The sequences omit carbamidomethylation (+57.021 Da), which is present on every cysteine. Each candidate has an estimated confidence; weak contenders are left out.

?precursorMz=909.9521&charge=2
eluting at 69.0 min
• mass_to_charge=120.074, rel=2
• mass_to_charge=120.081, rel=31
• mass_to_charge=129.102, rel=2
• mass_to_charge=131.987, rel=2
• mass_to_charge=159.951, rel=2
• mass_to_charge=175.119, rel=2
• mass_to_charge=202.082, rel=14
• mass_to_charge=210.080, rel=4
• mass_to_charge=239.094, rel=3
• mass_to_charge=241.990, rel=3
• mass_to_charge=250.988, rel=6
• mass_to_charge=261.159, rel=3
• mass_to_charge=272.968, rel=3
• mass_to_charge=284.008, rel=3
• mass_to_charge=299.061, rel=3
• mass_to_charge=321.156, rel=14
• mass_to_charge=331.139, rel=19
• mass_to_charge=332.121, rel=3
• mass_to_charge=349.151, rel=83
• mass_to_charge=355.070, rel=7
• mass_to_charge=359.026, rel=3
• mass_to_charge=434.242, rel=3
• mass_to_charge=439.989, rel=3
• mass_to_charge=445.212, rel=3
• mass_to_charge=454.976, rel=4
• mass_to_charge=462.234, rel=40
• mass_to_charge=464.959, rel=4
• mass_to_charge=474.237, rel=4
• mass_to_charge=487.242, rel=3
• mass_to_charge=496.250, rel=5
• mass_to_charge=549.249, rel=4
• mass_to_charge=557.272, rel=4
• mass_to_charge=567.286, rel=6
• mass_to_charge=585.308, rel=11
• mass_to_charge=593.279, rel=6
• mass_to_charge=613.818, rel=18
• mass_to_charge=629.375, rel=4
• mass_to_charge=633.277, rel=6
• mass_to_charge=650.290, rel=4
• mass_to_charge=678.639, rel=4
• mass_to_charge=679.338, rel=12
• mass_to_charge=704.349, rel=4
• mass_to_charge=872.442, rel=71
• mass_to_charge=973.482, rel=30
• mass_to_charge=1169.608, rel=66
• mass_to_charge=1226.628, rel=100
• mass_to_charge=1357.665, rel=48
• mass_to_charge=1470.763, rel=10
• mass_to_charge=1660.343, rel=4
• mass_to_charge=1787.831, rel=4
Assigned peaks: F immonium 120.081, y1+ 175.119, b2+ 202.082, internal FL 261.159, a3+ 321.156, b3-H2O+ 331.139, b3-NH3+ 332.121, b3+ 349.151, a4+ 434.242, b4-NH3+ 445.212, b4+ 462.234, y9++ 487.242, y4+ 496.250, y5+ 567.286, y11++ 585.308, b5+ 593.279, y12++ 613.818, b6-NH3+ 633.277, b6+ 650.290, y13++ 679.338, y6+ 704.349, y8+ 872.442, y9+ 973.482, y11+ 1169.608, y12+ 1226.628, y13+ 1357.665, y14+ 1470.763
Candidate peptides:
#1 NSFLMGPVTPAHAGTYR (confidence 99%)
Error: +0.7 ppm | Bond coverage: 11 of 16 | Measured neutral mass: 1817.890 Da | Order taken from the database: N1-S2, P7-V8, P10-A11, G14-Y16

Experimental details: In terms of species, the sample is from Homo sapiens. Digestion: trypsin. Fragmentation = HCD.